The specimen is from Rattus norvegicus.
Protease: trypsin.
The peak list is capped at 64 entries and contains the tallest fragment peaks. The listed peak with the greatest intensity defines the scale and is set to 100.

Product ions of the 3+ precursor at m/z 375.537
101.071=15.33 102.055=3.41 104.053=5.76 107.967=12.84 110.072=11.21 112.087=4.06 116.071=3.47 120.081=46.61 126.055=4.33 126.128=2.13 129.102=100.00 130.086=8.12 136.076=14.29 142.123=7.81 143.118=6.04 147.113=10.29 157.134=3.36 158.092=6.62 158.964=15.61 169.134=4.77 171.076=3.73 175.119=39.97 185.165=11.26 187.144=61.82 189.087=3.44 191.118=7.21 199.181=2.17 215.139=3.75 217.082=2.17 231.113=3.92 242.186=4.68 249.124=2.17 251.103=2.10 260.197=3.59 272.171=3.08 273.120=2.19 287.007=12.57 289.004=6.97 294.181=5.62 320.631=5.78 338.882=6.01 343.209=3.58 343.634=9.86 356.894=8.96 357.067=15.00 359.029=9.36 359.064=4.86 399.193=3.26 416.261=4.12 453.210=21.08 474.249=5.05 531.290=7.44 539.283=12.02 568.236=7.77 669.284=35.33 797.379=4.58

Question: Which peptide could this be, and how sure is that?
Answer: TILKTDYDR [0.99]

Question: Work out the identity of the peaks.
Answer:
ion	m/z
immonium R-NH3	112.09
immonium Y	136.08
y(1)-NH3	158.09
y(1)	175.12
a(2)	187.14
b(2)	215.14
y(2)-NH3	273.12
y(6)++	399.19
y(3)	453.21
y(4)	568.24
y(5)	669.28
y(6)	797.38

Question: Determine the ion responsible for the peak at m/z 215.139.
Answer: The signal at m/z 215.139 corresponds to b(2), namely the first 2 residues (TI), charge 1+.

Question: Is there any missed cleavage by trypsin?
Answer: After K4; 1 in total.

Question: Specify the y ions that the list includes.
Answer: y1, y3, y4, y5 and y6.